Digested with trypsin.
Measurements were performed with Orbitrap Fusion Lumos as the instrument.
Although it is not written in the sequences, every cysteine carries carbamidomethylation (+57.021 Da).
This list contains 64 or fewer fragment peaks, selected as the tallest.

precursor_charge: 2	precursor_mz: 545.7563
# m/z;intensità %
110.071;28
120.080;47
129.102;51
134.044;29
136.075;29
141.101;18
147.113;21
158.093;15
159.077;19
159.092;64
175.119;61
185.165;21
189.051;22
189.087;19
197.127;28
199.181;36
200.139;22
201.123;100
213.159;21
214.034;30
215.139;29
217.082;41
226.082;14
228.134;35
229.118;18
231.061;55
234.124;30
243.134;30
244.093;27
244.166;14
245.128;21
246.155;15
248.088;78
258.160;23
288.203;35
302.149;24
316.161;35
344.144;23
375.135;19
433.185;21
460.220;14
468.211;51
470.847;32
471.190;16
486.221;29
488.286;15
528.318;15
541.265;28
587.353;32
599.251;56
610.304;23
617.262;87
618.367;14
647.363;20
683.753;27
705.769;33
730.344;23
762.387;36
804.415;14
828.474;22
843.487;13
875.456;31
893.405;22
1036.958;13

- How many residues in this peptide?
  Length: 9 residues.

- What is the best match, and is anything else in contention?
  EIENMILND
Assignment confidence: 99%

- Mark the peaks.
  134.044  y1
215.139  a2
231.061  y2-NH3
243.134  b2
248.088  y2
344.144  y3-NH3
375.135  ENM internal
468.211  b4-H2O
486.221  b4
599.251  b5-H2O
617.262  b5
730.344  b6